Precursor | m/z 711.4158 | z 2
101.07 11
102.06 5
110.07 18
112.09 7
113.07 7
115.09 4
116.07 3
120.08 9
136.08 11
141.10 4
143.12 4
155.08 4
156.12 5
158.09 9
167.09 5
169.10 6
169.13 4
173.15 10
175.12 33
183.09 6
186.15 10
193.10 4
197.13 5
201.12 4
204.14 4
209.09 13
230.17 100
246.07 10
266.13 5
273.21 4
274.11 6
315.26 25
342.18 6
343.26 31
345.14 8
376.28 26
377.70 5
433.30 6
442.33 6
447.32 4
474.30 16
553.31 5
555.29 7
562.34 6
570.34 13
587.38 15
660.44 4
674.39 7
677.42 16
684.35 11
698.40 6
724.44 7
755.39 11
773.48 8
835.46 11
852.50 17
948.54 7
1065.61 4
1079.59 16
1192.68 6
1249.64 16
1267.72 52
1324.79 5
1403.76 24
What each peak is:
  101.07 Imm-Q
  110.07 Imm-H
  112.09 Imm-R-17
  158.09 y1-17
  175.12 y1
  230.17 tag ion
  315.26 a1
  343.26 b1
  474.30 b2
  553.31 y6-17
  570.34 y6
  587.38 b3
  698.40 y7
  724.44 b4
  835.46 y8
  852.50 b5
  948.54 y9
  1079.59 y10
Best candidate: (tmt)-IMIHQPLGGAR
Match probability: 0.99
Theoretical neutral mass: 1420.8176 Da
Mass error: -0.4 ppm
Backbone bonds with an ion: 6 of 10
From protein: ATP-dependent Clp protease proteolytic subunit (clpP, Q0KBK4)
Protein positions: 142-152

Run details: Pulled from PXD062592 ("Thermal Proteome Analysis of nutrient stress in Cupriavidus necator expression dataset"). Organism: Cupriavidus necator H16. The sample: strain: H16; material: cells. Cleaved with trypsin. Spectra were acquired on Q Exactive. Where isotope peaks gave a fragment's charge, it was converted to its singly charged m/z.